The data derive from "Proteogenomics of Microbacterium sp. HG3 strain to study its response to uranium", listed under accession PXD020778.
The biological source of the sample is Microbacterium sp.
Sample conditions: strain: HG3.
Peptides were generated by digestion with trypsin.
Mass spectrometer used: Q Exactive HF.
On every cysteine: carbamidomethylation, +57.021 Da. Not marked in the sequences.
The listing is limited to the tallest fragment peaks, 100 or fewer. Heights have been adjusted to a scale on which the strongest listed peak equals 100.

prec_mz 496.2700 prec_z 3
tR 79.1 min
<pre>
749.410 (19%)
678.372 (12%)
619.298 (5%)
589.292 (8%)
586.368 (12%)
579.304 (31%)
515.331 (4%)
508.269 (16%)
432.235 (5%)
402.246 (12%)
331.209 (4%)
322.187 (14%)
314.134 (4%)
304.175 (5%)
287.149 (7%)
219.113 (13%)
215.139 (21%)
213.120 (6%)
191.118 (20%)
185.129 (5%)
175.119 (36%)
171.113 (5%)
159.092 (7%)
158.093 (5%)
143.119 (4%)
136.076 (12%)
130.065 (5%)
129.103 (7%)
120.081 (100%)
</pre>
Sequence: AFAPTDLGQAIAGVR (very likely)
PTMs: none | Calculated mass: 1485.7940 Da | Error: -3.9 ppm | Bond coverage: 6 of 14 | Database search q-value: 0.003 | Stretches of unproven order: A1-F2, A3-Q9, G13-V14
Annotated peaks:
120.08 F immonium
175.12 y1
191.12 a2
219.11 b2
402.25 y4
586.37 y6
158.09 y1-NH3
171.11 int(LG)
185.13 int(AI)
331.21 y3
515.33 y5
314.13 int(PTD)
143.12 int(LG-CO)
Probably co-isolated: ELAVFAWR (2+, m/z 496.27): y3 432.24, y4 579.30, y5 678.37, y6 749.41